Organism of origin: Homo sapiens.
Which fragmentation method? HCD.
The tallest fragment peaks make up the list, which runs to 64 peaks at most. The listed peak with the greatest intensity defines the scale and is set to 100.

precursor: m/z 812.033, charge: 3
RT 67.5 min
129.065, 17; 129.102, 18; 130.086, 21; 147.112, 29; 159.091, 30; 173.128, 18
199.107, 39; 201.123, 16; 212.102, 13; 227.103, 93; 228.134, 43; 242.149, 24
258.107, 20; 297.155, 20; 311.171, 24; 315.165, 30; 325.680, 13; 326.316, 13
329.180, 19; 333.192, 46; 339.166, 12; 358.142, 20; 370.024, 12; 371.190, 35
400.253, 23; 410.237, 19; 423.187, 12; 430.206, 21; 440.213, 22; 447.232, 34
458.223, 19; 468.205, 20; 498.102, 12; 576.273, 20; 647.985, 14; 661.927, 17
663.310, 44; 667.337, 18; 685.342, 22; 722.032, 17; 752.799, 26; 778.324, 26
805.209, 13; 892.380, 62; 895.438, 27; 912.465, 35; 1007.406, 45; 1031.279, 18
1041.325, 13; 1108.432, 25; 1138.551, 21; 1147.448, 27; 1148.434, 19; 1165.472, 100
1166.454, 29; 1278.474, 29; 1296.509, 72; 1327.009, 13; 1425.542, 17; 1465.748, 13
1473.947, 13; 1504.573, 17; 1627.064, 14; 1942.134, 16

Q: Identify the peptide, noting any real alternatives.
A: AGVSLQELNPEMGTDNDSENWK - 99%

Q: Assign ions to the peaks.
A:
1165.472 → y10
227.103 → internal-PE
1296.509 → y11
892.380 → y7
333.192 → y2
1007.406 → y8
663.310 → y5
228.134 → b3
199.107 → internal-PE-CO
912.465 → b9
371.190 → internal-LQE
447.232 → y3
159.091 → W immonium
315.165 → b4
147.112 → y1
895.438 → b9-NH3
1147.448 → y10-H2O
752.799 → y13-H2O^2
778.324 → y6
1108.432 → y9
242.149 → internal-LQ
311.171 → internal-SLQ-H2O
685.342 → b7
430.206 → y3-NH3
1138.551 → b11
130.086 → y1-NH3
358.142 → internal-PEM
258.107 → internal-QE
576.273 → y4
297.155 → b4-H2O
1148.434 → y10-NH3
458.223 → internal-SLQE
329.180 → internal-SLQ
410.237 → b5-H2O
129.102 → y1-H2O
667.337 → b7-H2O
173.128 → internal-SL-CO
1425.542 → y12
1504.573 → y13-H2O
129.065 → b2
201.123 → internal-SL
212.102 → internal-NP

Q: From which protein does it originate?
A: L-lactate dehydrogenase B chain (LDHB, P07195), residues 208 to 229.

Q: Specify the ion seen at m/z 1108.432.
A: The peak at m/z 1108.432 is y9: the last 9 residues (TDNDSENWK), charge 1+.

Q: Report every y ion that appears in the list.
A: y1, y2, y3, y4, y5, y6, y7, y8, y9, y10, y11 and y12.